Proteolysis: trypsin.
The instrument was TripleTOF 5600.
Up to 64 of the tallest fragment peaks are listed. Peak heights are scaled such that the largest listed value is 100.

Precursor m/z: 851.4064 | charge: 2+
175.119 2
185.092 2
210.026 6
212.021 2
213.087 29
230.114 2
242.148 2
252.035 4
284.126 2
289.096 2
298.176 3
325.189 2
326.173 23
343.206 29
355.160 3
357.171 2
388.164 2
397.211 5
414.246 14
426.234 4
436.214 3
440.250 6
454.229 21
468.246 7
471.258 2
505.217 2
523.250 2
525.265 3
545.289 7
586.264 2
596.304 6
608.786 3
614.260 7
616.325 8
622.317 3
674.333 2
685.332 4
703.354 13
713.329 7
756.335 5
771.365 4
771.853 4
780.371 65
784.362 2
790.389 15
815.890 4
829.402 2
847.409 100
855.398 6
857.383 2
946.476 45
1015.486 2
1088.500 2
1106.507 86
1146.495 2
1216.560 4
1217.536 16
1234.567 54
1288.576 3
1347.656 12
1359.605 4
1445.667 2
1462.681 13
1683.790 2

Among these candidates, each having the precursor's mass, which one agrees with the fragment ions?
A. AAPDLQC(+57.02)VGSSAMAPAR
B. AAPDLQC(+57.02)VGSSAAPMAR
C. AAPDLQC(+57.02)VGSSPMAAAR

The answer is AAPDLQC(+57.02)VGSSAMAPAR, option A. Matching the b and y ions to the spectrum gives 23 for A, 19 for B and 18 for C.

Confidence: very high, 99%
Peaks accounted for:
175.12 → y1
185.09 → int PD-CO
213.09 → int PD
242.15 → int LQ
284.13 → int APD
289.10 → int QC(+57.02)
326.17 → int PDL
343.21 → y3
355.16 → b4
388.16 → int QC(+57.02)V
397.21 → int APDL
414.25 → y4
440.25 → a5
454.23 → int PDLQ
468.25 → b5
545.29 → y5
596.30 → b6
608.79 → y12-H2O++
614.26 → int PDLQC(+57.02)
616.33 → y6
674.33 → y13++
703.35 → y7
713.33 → int PDLQC(+57.02)V
756.34 → b7
771.37 → y15-H2O++
771.85 → y15-NH3++
780.37 → y15++
790.39 → y8
815.89 → y16++
829.40 → y9-H2O
847.41 → y9
855.40 → b8
946.48 → y10
1088.50 → y11-H2O
1106.51 → y11
1216.56 → y12-H2O
1217.54 → y12-NH3
1234.57 → y12
1288.58 → b13
1347.66 → y13
1359.61 → b14
1445.67 → y14-NH3
1462.68 → y14